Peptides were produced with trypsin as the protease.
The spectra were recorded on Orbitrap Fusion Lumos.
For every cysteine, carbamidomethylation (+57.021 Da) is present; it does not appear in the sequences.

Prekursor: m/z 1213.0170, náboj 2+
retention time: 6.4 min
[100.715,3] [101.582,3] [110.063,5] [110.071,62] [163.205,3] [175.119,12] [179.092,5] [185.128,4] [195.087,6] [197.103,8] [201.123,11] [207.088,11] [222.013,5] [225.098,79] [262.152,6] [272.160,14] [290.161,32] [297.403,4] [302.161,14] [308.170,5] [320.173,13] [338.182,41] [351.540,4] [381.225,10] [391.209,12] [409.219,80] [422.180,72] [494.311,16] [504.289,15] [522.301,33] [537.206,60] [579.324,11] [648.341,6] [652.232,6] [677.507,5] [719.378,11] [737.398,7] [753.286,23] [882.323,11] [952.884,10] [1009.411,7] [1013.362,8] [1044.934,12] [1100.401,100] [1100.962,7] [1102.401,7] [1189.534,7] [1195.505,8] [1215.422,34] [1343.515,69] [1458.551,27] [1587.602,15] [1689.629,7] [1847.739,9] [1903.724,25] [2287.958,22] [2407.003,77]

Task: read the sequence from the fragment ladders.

The neutral mass of the precursor (m/z 1213.0170, 2+) is 2424.019 Da.

y series, C-terminal residue first, counted from water plus a proton (19.018):
y1 175.119: +156.101 = R
y2 262.152: +87.033 = S
y3 422.180: +160.028 = C(+57.02)
y4 537.206: +115.026 = D
y5 652.232: +115.026 = D
y6 753.286: +101.054 = T
y7 882.323: +129.037 = E
y8 1013.362: +131.039 = M
y9 1100.401: +87.039 = S
y10 1215.422: +115.021 = D
y11 1343.515: +128.093 = K
y12 1458.551: +115.036 = D
y13 1587.602: +129.051 = E
y(n) 1903.724: +316.122 = a gap (could be C(+57.02) + R, in either order)
y(n) 2287.958: +384.234 = a stretch that the mass alone does not identify
Difference between MH+ and the last y ion: 137.07 = H

b-ion series, N-terminus onward, starting at 1.007 (a proton):
b2 225.098: +224.091 = a gap (could be H + S, in either order)
b3 338.182: +113.084 = L/I
b4 409.219: +71.037 = A
b5 522.301: +113.082 = L/I
b6 579.324: +57.023 = G
b8 737.398: +158.074 = a gap (could be A + S, or G + T, in either order)

Between the cleavages of b 225.098 and y 2287.958, by the precursor mass: 87.02 = S
Between the cleavages of b 737.398 and y 1587.602, by the precursor mass: 101.03 = T

Result: HSLALG<158.074>TEDKDSMETDDCSR, incomplete where a mass is shown. Each L may be isoleucine.

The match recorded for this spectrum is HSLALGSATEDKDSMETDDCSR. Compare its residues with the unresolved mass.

SA accounts for the 158.074 gap (calc. 158.069).
Calculated mass 2424.017 Da; observed 2424.019 Da.

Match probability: 99%
Ions assigned:
- 110.071: H immonium
- 175.119: y1
- 185.128: int(LA)
- 197.103: a2
- 201.123: int(SL)
- 207.088: b2-H2O
- 225.098: b2
- 262.152: y2
- 272.160: int(SLA)
- 320.173: b3-H2O
- 338.182: b3
- 381.225: a4
- 391.209: b4-H2O
- 409.219: b4
- 422.180: y3
- 494.311: a5
- 504.289: b5-H2O
- 522.301: b5
- 537.206: y4
- 579.324: b6
- 648.341: b7-H2O
- 652.232: y5
- 719.378: b8-H2O
- 737.398: b8
- 753.286: y6
- 882.323: y7
- 1013.362: y8
- 1100.401: y9
- 1100.962: y20^2
- 1215.422: y10
- 1343.515: y11
- 1458.551: y12
- 1587.602: y13
- 1903.724: y17
- 2287.958: y21